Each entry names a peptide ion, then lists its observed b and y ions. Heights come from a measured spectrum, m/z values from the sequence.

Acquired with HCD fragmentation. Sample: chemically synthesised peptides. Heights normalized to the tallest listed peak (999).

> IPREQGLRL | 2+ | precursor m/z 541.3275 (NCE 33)
132.102 10 y1
436.259 20 y7++
475.780 60 b8++
484.785 999 y8++
496.288 20 b4
586.367 20 y5
681.368 20 b6
715.410 40 y6
794.452 40 b7

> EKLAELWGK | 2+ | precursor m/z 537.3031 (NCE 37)
147.113 215 y1
204.134 741 y2
258.145 140 b2
371.229 236 b3
390.214 999 y3
442.266 32 b4
464.250 75 b8++
472.782 86 y8++
503.298 419 y4
571.309 21 b5
632.340 269 y5
684.393 11 b6
703.377 730 y6
816.461 601 y7
944.556 11 y8

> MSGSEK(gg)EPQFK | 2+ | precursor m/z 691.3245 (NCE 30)
147.113 160 y1
219.080 190 b2
276.101 40 b3
294.181 290 y2
363.133 30 b4
422.240 50 y3
445.740 50 y6++
492.176 20 b5
510.261 60 y7++
519.293 999 y4
553.777 110 y8++
582.288 160 y9++
618.272 30 b10++
625.804 380 y10++
648.335 240 y5
734.314 90 b6
863.356 170 b7
890.473 350 y6
960.409 30 b8
1019.516 140 y7
1088.468 60 b9
1106.548 130 y8
1163.569 250 y9
1235.536 30 b10
1250.601 210 y10

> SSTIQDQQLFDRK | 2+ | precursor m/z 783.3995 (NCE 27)
147.113 70 y1
175.071 60 b2
276.119 509 b3
303.214 879 y2
389.203 320 b4
418.241 300 y3
467.759 40 y7++
517.262 110 b5
525.272 40 y8++
565.309 480 y4
589.302 430 y9++
632.289 280 b6
645.844 509 y10++
678.393 370 y5
696.367 729 y11++
710.347 30 b12++
739.884 220 y12++
760.347 80 b7
806.452 320 y6
888.406 100 b8
934.510 689 y7
1001.490 90 b9
1049.537 789 y8
1148.558 30 b10
1177.596 999 y9
1263.585 130 b11
1290.680 140 y10
1391.728 40 y11
1419.686 50 b12

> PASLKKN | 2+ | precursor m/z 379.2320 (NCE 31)
133.061 480 y1
169.097 699 b2
256.129 509 b3
261.156 659 y2
313.205 230 b6++
330.706 220 y6++
389.251 569 y3
589.367 749 y5
660.404 999 y6

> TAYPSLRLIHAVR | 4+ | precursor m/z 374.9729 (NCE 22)
173.092 140 b2
175.119 20 y1
241.645 30 y4++
345.224 50 y3
355.561 20 y9+++
387.912 999 y10+++
442.266 889 y11+++
465.945 60 y12+++
482.283 30 y4
489.322 20 y8++
532.838 260 y9++
581.364 839 y10++

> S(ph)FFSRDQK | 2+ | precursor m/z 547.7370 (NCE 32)
147.113 370 y1
275.171 519 y2
315.074 50 b2
390.198 70 y3
390.704 350 y6++
464.238 270 y7++
546.299 110 y4
633.331 999 y5
780.400 969 y6
820.303 120 b6
927.468 190 y7

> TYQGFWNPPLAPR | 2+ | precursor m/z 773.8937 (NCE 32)
175.119 40 y1
265.118 90 b2
272.172 180 y2
325.703 40 y6++
343.209 120 y3
393.177 40 b3
450.198 60 b4
456.293 10 y4
553.346 120 y5
597.267 20 b5
641.838 10 y11++
650.398 999 y6
764.441 350 y7
783.346 20 b6
897.389 20 b7
950.521 380 y8
1097.589 90 y9
1154.611 340 y10
1282.669 100 y11

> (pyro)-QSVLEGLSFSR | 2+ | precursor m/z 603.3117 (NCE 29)
175.119 20 y1
262.151 60 y2
298.140 90 b3
409.219 90 y3
411.224 270 b4
454.745 30 y8++
496.251 420 y4
540.266 80 b5
597.288 100 b6
609.336 100 y5
666.357 999 y6
710.372 10 b7
795.400 470 y7
908.484 80 y8

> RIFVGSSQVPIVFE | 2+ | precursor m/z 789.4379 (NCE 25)
148.060 50 y1
270.192 10 b2
295.129 729 y2
394.197 180 y3
417.261 30 b3
438.240 40 b8++
487.775 180 b9++
516.329 50 b4
536.301 330 b10++
592.843 340 b11++
604.334 659 y5
642.377 380 b12++
660.383 30 b6
703.403 30 y6
715.911 90 b13++
747.415 10 b7
875.473 110 b8
974.542 999 b9
1184.679 330 b11
1283.747 430 b12

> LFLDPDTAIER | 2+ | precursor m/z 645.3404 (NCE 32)
175.119 40 y1
261.160 480 b2
304.162 10 y2
374.244 30 b3
401.209 170 y7++
417.246 20 y3
458.722 30 y8++
488.283 30 y4
489.271 50 b4
589.330 170 y5
704.357 40 y6
801.410 999 y7
802.398 200 b7
916.437 300 y8
1029.521 350 y9
1176.589 30 y10

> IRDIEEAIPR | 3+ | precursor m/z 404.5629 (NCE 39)
136.589 30 y2++
175.119 569 y1
193.113 40 b3++
270.192 90 b2
272.172 999 y2
385.219 789 b3
456.293 400 y4
498.303 230 b4
585.336 220 y5
627.346 310 b5
714.378 30 y6
756.389 280 b6
827.426 50 b7

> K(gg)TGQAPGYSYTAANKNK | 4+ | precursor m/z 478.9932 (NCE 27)
147.113 50 y1
261.156 50 y2
265.140 70 b4++
300.659 50 b5++
323.188 20 y6++
344.193 30 b2
373.711 30 y7++
377.696 20 b7++
389.251 30 y3
401.214 40 b3
438.554 609 y12+++
455.243 40 y8++
459.227 20 b8++
462.233 20 y13+++
498.759 120 y9++
503.294 60 y4
529.273 470 b4
574.331 120 y5
580.291 160 y10++
584.275 40 b10++
600.310 390 b5
608.801 300 y11++
645.368 140 y6
657.328 999 y12++
692.846 80 y13++
746.416 120 y7
754.384 30 b7
909.479 60 y8
996.511 70 y9
1159.574 20 y10